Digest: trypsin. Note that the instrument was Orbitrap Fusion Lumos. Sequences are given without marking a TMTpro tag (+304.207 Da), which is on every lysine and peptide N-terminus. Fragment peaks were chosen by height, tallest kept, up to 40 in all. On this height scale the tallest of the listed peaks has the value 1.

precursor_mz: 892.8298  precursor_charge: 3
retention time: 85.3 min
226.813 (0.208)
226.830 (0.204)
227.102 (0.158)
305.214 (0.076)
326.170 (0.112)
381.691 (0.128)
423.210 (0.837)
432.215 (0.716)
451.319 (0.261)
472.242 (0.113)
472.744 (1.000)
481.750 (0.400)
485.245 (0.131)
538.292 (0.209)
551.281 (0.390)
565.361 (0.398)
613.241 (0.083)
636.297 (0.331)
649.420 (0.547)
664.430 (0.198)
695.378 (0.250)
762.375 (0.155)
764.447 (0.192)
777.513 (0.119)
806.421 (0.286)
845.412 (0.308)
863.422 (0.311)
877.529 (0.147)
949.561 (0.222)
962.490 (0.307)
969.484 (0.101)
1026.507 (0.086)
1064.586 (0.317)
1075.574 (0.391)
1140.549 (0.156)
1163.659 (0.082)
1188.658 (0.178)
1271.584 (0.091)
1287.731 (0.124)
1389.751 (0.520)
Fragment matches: y1+ = 451.319; y2+ = 565.361; y3+ = 664.430; y4+ = 777.513; y6+ = 949.561; y7+ = 1064.586; y8+ = 1163.659; y10+ = 1389.751; y10++ = 695.378; b2+ = 551.281; b4+ = 762.375; b5+ = 863.422; b6+ = 962.490; b7+ = 1075.574; b8+ = 1188.658; b9+ = 1287.731; b5-H2O+ = 845.412; int PE = 227.102; int VPE = 326.170; int PEVN[+0.9840]GD = 613.241; whole tag = 305.214
ID: MDPNTVLIVPEVN[+0.9840]GDLVNK (99%)
PTMs: deamidation on N13
Monoisotopic mass: 2675.4701 Da
Bond coverage: 14 of 18
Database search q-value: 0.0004
Species: Bdellovibrio bacteriovorus
Measured neutral mass: 2675.468 Da
Stretches of unproven order: M1-D2, P3-N4, P10-E11, G14-D15